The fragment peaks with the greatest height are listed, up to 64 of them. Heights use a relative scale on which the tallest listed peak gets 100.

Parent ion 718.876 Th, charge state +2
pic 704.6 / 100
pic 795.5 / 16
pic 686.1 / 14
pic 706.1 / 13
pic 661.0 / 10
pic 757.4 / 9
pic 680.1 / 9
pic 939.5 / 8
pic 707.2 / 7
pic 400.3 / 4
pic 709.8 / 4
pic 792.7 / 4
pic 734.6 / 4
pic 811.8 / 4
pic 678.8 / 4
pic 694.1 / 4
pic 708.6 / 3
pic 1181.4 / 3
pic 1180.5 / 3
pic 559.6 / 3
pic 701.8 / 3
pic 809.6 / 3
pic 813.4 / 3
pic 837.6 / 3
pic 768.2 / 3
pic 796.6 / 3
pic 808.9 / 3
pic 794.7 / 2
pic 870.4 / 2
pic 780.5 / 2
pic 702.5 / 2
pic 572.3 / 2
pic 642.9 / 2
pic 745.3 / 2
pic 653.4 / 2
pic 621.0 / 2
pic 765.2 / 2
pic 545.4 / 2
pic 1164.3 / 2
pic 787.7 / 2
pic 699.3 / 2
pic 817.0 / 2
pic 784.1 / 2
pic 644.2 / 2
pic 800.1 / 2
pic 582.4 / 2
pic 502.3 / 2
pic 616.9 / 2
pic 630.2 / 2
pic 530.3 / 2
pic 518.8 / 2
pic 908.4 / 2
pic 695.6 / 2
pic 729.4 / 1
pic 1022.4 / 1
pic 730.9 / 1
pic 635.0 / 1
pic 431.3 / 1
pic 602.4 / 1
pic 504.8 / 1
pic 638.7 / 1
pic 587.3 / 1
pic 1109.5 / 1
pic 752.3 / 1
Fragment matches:
400.3 y3
680.1 y5
757.4 b6
870.4 b7
809.6 y8-H3PO4
939.5 b8-H3PO4
709.8 parent-H2O(2+)
Putative IDs:
* (+229.16)-SNVGGLLS(+79.97)PQR: 90%
PTMs: a TMT 6/10/11-plex tag on the N-terminus and phosphorylation on S8; Molecular formula: C55[13C]4H103N17[15N]O21P; Calculated mass: 1435.7387 Da; Share of listed intensity explained: 13%; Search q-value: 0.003; Species: Homo sapiens; Neutral mass: 1435.737 Da; Residues whose order the peaks leave open: S1-L6, P9-R11

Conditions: Organism of origin: Homo sapiens. Conditions of this sample: strain: HEK293T; material: cells; extract: phosphopeptide enrichment (Fe-NTA); fraction: 5. The protein sample was treated with trypsin for digestion. Mass spectrometer: Orbitrap Fusion Lumos. Fragmentation method: CID. Fragments were measured at unit resolution, so match them within 0.5 m/z.